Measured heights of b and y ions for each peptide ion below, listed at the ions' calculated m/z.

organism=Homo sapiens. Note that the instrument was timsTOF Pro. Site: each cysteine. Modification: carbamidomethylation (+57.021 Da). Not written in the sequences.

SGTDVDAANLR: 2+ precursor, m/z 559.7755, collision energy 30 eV
- 288.203,236 "y2"
- 361.135,218 "b4"
- 402.246,55 "y3"
- 473.283,133 "y4"
- 544.320,352 "y5"
- 575.231,61 "b6"
- 659.347,1000 "y6"
- 758.416,139 "y7"
- 873.442,279 "y8"

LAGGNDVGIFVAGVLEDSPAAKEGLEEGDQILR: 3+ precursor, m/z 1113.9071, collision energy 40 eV
- 413.214,491 "b5"
- 528.241,391 "b6"
- 529.346,354 "y4"
- 627.310,200 "b7"
- 684.331,255 "b8"
- 701.394,173 "y6"
- 797.415,173 "b9"
- 944.484,82 "b10"
- 1035.521,391 "y19 2+"
- 1113.566,1000 "y21 2+"
- 1114.589,964 "b12"
- 1134.579,409 "b24 2+"
- 1149.085,700 "y22 2+"
- 1272.153,291 "y24 2+"
- 1320.164,91 "b27 2+"
- 1348.674,436 "b28 2+"
- 1357.206,109 "y26 2+"
- 1386.722,264 "y12"
- 1406.188,309 "b29 2+"
- 1578.296,264 "y31 2+"

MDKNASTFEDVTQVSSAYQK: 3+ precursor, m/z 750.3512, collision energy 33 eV
- 438.235,593 "y3"
- 448.203,500 "b8 2+"
- 489.213,204 "b4"
- 506.259,463 "y9 2+"
- 509.272,130 "y4"
- 512.724,444 "b9 2+"
- 555.793,454 "y10 2+"
- 560.250,685 "b5"
- 570.237,1000 "b10 2+"
- 596.304,370 "y5"
- 619.772,546 "b11 2+"
- 647.282,296 "b6"
- 670.295,509 "b12 2+"
- 683.336,879 "y6"
- 734.325,213 "b13 2+"
- 748.329,333 "b7"
- 751.362,454 "y13 2+"
- 782.404,472 "y7"
- 895.398,185 "b8"
- 910.463,537 "y8"
- 1011.511,907 "y9"
- 1024.440,83 "b9"
- 1110.579,343 "y10"
- 1139.467,241 "b10"
- 1225.606,204 "y11"
- 1238.536,463 "b11"
- 1339.583,83 "b12"
- 1354.649,167 "y12"
- 1602.765,296 "y14"

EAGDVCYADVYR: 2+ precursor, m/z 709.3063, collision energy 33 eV
- 338.182,626 "y2"
- 373.135,494 "b4"
- 437.251,272 "y3"
- 472.204,444 "b5"
- 552.278,583 "y4"
- 623.315,1000 "y5"
- 632.234,156 "b6"
- 786.378,844 "y6"
- 795.298,269 "b7"
- 866.335,82 "b8"
- 946.409,646 "y7"
- 981.362,171 "b9"
- 1045.477,327 "y8"
- 1080.430,148 "b10"
- 1160.504,128 "y9"
- 1217.526,529 "y10"
- 1288.563,93 "y11"

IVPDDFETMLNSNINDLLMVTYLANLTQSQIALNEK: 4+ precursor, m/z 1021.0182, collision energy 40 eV
- 390.198,1000 "y3"
- 503.282,591 "y4"
- 574.320,288 "y5"
- 687.335,333 "b6"
- 687.404,727 "y6"
- 815.462,348 "y7"
- 903.983,379 "y16 2+"
- 1019.038,470 "y18 2+"
- 1030.553,136 "y9"
- 1048.466,151 "b9"
- 1131.600,136 "y10"
- 1161.550,136 "b10"
- 1244.684,288 "y11"
- 1476.667,288 "b13"

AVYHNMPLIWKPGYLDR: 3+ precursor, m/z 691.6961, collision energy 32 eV
- 471.235,175 "b4"
- 517.775,465 "y8 2+"
- 520.273,167 "b9 2+"
- 566.293,526 "y4"
- 585.278,219 "b5"
- 623.315,167 "y5"
- 679.385,386 "y11 2+"
- 716.318,263 "b6"
- 720.367,1000 "y6"
- 744.905,377 "y12 2+"
- 801.927,623 "y13 2+"
- 848.462,290 "y7"
- 870.456,175 "y14 2+"
- 1034.542,509 "y8"
- 1039.539,79 "b9"
- 1147.626,324 "y9"
- 1353.714,88 "b11"

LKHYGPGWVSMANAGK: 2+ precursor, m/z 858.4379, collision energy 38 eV
- 275.171,616 "y3"
- 379.245,1000 "b3"
- 389.214,640 "y4"
- 460.251,582 "y5"
- 542.309,395 "b4"
- 591.292,582 "y6"
- 599.330,756 "b5"
- 678.324,593 "y7"
- 696.383,686 "b6"
- 777.392,628 "y8"
- 963.472,442 "y9"
- 1020.493,140 "y10"
- 1038.552,523 "b9"
- 1117.546,918 "y11"
- 1174.567,500 "y12"
- 1256.625,256 "b11"
- 1327.662,326 "b12"
- 1337.631,500 "y13"
- 1441.704,244 "b13"
- 1474.690,116 "y14"
- 1569.763,314 "b15"

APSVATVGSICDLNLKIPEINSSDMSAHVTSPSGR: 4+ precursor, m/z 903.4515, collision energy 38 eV
- 416.225,202 "y4"
- 426.235,1000 "b5"
- 499.754,798 "y10 2+"
- 503.257,542 "y5"
- 626.351,958 "b7"
- 766.842,372 "y15 2+"
- 840.432,947 "y8"
- 936.431,585 "y18 2+"
- 1129.542,96 "y11"
- 1170.584,266 "y22 2+"
- 1241.628,351 "b24 2+"
- 1498.757,255 "b15"

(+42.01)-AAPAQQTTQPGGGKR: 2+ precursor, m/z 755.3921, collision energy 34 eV
- 282.145,975 "b3"
- 353.182,658 "b4"
- 417.257,494 "y4"
- 474.278,316 "y5"
- 481.241,266 "b5"
- 571.331,1000 "y6"
- 609.299,937 "b6"
- 699.390,329 "y7"
- 710.347,481 "b7"
- 800.437,570 "y8"
- 901.485,937 "y9"
- 1029.544,114 "y10"
- 1036.506,127 "b10"
- 1157.602,114 "y11"
- 1228.639,114 "y12"
- 1325.692,240 "y13"

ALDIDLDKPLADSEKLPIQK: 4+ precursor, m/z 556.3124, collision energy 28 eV
- 300.155,812 "b3"
- 413.239,604 "b4"
- 471.785,469 "y8 2+"
- 485.308,708 "y4"
- 529.298,1000 "y9 2+"
- 598.392,542 "y5"
- 669.885,188 "y12 2+"
- 726.487,438 "y6"
- 756.377,500 "b7"
- 855.530,604 "y7"
- 942.562,479 "y8"
- 1038.565,365 "b19 2+"
- 1057.589,333 "y9"
- 1128.626,365 "y10"
- 1241.710,344 "y11"
- 1338.763,490 "y12"

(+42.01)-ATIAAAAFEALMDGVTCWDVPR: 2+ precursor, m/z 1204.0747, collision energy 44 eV
- 272.172,530 "y2"
- 371.240,235 "y3"
- 399.224,313 "b4"
- 470.261,287 "b5"
- 486.267,1000 "y4"
- 541.298,617 "b6"
- 612.335,356 "b7"
- 672.346,487 "y5"
- 759.404,539 "b8"
- 832.377,417 "y6"
- 888.446,270 "b9"
- 933.425,383 "y7"
- 959.483,426 "b10"
- 1032.493,383 "y8"
- 1072.567,165 "b11"
- 1089.515,356 "y9"
- 1203.608,174 "b12"
- 1204.542,626 "y10"
- 1318.635,87 "b13"
- 1335.582,374 "y11"
- 1375.656,400 "b14"
- 1474.725,165 "b15"
- 1575.772,87 "b16"
- 1648.746,191 "y14"